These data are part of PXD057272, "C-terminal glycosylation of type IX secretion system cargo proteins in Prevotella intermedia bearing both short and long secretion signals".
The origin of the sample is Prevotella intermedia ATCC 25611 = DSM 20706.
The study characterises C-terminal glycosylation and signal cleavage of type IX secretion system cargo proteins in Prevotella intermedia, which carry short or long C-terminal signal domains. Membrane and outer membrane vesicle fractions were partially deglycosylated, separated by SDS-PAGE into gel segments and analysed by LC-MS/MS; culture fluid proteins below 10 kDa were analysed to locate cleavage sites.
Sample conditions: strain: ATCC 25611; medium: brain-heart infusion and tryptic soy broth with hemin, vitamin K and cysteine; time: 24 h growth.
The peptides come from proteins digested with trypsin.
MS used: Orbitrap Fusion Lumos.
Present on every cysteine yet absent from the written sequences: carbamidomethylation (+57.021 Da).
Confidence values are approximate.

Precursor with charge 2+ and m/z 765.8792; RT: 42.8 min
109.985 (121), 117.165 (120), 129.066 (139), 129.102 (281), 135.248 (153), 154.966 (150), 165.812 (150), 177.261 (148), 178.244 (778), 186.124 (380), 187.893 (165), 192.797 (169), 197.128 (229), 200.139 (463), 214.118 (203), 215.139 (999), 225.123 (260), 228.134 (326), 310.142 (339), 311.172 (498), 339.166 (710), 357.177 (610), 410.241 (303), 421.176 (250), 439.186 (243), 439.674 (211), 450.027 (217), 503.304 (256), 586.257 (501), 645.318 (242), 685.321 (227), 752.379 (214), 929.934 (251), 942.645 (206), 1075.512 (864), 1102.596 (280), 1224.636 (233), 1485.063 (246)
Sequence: EINVFDKVFEM(+31.99)K, probability 0.90
PTMs: dioxidation on M11
Elemental formula: C69H107N15O22S
Intensity explained: 55%
Bonds covered: 6 of 11
Stretches of unproven order: E1-N3, F5-K7, M11-K12
Ions assigned: {"129.102": "y1-H2O+", "186.124": "NV-CO internal", "200.139": "IN-CO internal", "214.118": "NV internal", "215.139": "a2+", "225.123": "b2-H2O+", "228.134": "IN internal", "310.142": "y2+", "339.166": "b3-H2O+", "357.177": "b3+", "421.176": "y3-H2O+", "439.186": "y3+", "586.257": "y4+", "685.321": "y5+", "1075.512": "y8+"}